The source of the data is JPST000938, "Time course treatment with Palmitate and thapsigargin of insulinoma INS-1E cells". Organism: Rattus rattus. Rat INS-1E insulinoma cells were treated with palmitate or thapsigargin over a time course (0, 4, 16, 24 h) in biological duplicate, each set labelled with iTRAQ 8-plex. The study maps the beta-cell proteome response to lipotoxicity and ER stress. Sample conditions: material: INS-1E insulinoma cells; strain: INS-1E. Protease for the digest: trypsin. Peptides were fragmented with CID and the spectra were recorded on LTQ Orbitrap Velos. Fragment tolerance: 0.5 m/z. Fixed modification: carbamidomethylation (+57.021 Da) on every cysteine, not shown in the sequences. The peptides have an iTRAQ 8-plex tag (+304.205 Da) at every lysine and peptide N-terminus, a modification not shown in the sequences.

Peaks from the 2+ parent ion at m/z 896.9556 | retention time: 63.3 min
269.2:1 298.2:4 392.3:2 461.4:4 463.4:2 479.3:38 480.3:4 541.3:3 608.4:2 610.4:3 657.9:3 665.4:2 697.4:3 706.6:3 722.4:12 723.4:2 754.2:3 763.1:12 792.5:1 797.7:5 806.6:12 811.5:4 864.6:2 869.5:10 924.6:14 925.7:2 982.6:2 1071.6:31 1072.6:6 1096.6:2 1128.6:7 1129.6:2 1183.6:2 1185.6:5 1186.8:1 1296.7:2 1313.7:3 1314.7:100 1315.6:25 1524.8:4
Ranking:
1) SAFSNLFGGEPLSY, probability 0.99
Mods: only the fixed ones
Calculated monoisotopic mass: 1791.8986 Da
Error: -1.1 ppm
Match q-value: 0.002
Peptide ends: one end was not made by the enzyme
Stretches of unproven order: P11-L12, S13-Y14
Identified fragments: y2 at 269.2, y4 at 479.3, y5 at 608.4, y6 at 665.4, y7 at 722.4, y8 at 869.5, y10 at 1096.6, y11 at 1183.6, b1 at 392.3, b2 at 463.4, b3 at 610.4, b4 at 697.4, b5 at 811.5, b6 at 924.6, b7 at 1071.6, b8 at 1128.6, b9 at 1185.6, b10 at 1314.7, b12 at 1524.8, y4-H2O at 461.4, y12-NH3 at 1313.7, b10-H2O at 1296.7, y4 isotope at 480.3, y7 isotope at 723.4, b6 isotope at 925.7, b7 isotope at 1072.6, b8 isotope at 1129.6, b9 isotope at 1186.8, b10 isotope at 1315.6